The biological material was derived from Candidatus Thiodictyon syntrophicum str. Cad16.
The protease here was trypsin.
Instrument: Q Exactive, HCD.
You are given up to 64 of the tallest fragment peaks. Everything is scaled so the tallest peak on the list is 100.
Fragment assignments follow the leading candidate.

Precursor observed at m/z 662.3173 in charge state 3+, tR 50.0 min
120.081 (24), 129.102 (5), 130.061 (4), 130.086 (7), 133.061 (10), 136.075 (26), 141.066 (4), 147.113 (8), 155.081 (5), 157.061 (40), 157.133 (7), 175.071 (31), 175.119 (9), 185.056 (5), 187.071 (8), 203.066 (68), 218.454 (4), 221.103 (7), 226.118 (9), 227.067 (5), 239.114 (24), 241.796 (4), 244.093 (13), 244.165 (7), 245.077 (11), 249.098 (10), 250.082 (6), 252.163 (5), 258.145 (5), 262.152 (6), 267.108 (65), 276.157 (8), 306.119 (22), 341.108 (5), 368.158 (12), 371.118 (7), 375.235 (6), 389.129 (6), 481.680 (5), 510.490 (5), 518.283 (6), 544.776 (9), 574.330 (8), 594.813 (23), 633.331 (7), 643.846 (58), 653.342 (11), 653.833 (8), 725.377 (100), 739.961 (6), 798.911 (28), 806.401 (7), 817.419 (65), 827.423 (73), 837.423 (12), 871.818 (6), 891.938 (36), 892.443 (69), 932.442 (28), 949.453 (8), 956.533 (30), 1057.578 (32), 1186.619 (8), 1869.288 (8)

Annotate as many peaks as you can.
y13++ = 725.377 | y15++ = 827.423 | y16++ iso1 = 892.443 | b2 = 203.066 | y8 = 817.419 | y12++ = 643.846 | y16++ = 891.938 | a2 = 175.071 | y14++ = 798.911 | y9 = 932.442 | immonium Y = 136.075 | immonium F = 120.081 | internal GGE = 244.093 | internal GFY = 368.158 | internal DE = 245.077 | y10++ = 544.776 | y1 = 175.119 | y17++ = 949.453 | internal EG = 187.071 | y5 = 574.330 | b4-H2O = 371.118 | y3 = 375.235 | y2 = 262.152 | b4 = 389.129 | b2-H2O = 185.056 | internal DE-H2O = 227.067

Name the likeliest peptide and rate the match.
SDEGFYVVRN[+0.9840]GGEQAISR (prob. 99%)

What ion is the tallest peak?
m/z 725.377 represents y13++, namely the last 13 residues (YVVRNGGEQAISR), charge 2+.

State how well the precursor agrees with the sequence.
Using the theoretical m/z of 662.3168, one obtains an error of +0.7 ppm.

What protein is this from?
Isocitrate lyase (THSYN_16275, A0A2K8UAA6), residues 258 to 275.